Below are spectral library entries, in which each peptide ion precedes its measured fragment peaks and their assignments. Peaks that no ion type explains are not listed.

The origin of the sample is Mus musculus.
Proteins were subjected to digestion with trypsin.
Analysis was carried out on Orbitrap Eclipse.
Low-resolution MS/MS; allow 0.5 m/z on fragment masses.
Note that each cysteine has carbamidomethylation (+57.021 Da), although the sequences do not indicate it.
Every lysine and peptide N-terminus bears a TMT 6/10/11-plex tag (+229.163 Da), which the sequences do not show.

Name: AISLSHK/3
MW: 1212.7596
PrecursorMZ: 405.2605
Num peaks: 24
257.25 53 y2 2+
273.24 12 a1
301.15 57 b1 or y3 2+
359.27 10 y1-NH3
376.33 100 y1
377.29 14 y1 isotope
386.28 18 a2
414.32 50 b2
415.31 9 b2 isotope
473.30 12 a3
483.39 26 b3-H2O
484.44 5 b3-H2O isotope
501.42 94 b3
502.55 13 b3 isotope
513.38 30 y2
514.38 6 y2 isotope
582.46 6 y3-H2O
600.40 22 y3
601.47 5 y3 isotope
614.48 23 b4
615.52 5 b4 isotope
701.50 18 b5
702.49 4 b5 isotope
800.54 3 y5
Match probability: 99%

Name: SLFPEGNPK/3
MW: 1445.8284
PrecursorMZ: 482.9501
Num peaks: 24
237.26 36 y2 2+
317.26 20 b1
376.34 46 y1
377.31 6 y1 isotope
402.30 13 a2 or b5 2+
412.36 4 b2-H2O
430.30 55 b2
431.33 9 b2 isotope
473.36 95 y2
474.46 10 y2 isotope
549.37 20 a3
577.42 100 b3
578.60 25 b3 isotope
587.43 3 y3
644.40 9 y4
645.39 4 y4 isotope
674.43 2 b4
773.39 2 y5
803.49 10 b5
804.43 3 b5 isotope
860.42 9 b6
861.39 4 b6 isotope
974.59 3 b7
975.52 1 b7 isotope
Match probability: 99%

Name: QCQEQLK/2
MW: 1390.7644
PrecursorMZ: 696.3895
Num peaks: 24
330.22 70 a1
358.25 92 b1
359.15 9 b1 isotope
376.29 100 y1
489.38 55 y2
518.24 46 b2
599.34 6 y3-H2O
617.45 49 y3
646.34 47 b3
728.53 7 y4-H2O
746.47 36 y4
747.37 43 a4
775.33 74 b4
776.29 8 b4 isotope
857.45 9 y5-NH3
874.46 21 y5
875.40 38 a5
886.36 9 b5-NH3
903.36 85 b5
904.28 15 b5 isotope
988.54 21 a6
999.56 6 b6-NH3
1016.50 48 b6
1034.54 72 y6
Match probability: 99%